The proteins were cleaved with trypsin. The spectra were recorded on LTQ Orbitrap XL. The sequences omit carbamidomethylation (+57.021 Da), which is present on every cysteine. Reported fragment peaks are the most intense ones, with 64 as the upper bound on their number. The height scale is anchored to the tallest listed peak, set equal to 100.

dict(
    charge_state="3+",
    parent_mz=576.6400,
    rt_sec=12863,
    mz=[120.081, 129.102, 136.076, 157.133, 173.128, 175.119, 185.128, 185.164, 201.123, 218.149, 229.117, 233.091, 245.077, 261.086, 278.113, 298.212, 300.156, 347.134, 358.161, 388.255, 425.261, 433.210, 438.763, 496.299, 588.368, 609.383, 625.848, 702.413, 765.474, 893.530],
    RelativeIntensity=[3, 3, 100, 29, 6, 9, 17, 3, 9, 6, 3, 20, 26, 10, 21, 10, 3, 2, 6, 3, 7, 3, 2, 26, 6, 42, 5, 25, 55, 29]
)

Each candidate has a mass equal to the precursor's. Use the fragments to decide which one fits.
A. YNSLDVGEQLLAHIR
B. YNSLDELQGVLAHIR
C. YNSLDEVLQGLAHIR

B: YNSLDELQGVLAHIR. The number of matched b and y ions is 6 for A, 8 for B and 6 for C.

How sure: 0.99
Assignments: 136.076 is immonium Y, 157.133 is int LA-CO, 173.128 is int SL-CO, 175.119 is y1, 185.128 is int LA, 201.123 is int SL, 229.117 is int LD, 245.077 is int DE, 261.086 is b2-NH3, 278.113 is b2, 347.134 is b3-H2O, 358.161 is int LDE, 425.261 is y3, 496.299 is y4, 609.383 is y5, 625.848 is y11^2, 765.474 is y7, 893.530 is y8